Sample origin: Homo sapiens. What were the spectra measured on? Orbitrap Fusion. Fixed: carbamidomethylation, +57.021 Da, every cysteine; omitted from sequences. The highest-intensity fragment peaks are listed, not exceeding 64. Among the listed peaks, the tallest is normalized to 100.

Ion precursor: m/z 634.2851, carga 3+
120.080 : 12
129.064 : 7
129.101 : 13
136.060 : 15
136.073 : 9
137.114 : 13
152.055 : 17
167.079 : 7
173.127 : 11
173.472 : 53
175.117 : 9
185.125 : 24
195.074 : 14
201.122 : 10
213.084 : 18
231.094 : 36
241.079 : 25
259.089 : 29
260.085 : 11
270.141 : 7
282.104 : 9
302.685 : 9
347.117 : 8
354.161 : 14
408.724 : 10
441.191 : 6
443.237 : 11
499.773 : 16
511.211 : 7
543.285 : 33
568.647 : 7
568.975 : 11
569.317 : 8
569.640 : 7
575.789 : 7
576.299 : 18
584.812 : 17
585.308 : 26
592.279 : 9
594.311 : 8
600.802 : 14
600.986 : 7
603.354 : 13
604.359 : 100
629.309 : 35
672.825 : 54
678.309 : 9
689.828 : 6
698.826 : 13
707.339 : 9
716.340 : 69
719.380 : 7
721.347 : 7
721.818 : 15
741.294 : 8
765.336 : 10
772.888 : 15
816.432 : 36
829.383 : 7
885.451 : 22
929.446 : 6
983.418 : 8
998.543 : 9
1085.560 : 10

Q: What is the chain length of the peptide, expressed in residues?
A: It has 16 residues.

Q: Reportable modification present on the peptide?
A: Yes. Modification entry: phosphorylation on S10, a heavy SILAC label on K15 and a heavy SILAC label on R16.

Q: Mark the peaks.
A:
mz,ion
185.13,y1+
604.36,y4+
302.69,y4++
719.38,y5+
816.43,y6+
408.72,y6++
983.42,y7+
592.28,y9++
678.31,y11++
721.82,y12++
765.34,y13++
259.09,b2+
885.45,y7-H3PO4+
443.24,y7-H3PO4++
998.54,y8-H3PO4+
499.77,y8-H3PO4++
1085.56,y9-H3PO4+
543.29,y9-H3PO4++
600.80,y10-H3PO4++
629.31,y11-H3PO4++
672.83,y12-H3PO4++
716.34,y13-H3PO4++
772.89,y14-H3PO4++
241.08,b2-H2O+
354.16,b3-H2O+
441.19,b4-H2O+
231.09,a2+
173.13,LS-CO internal
201.12,LS internal
213.08,PD internal
260.09,SGD internal
347.12,SSGD internal

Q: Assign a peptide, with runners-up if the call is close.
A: EELSSGDSLS(ph)PDPWK(+8)R(+10) (99%)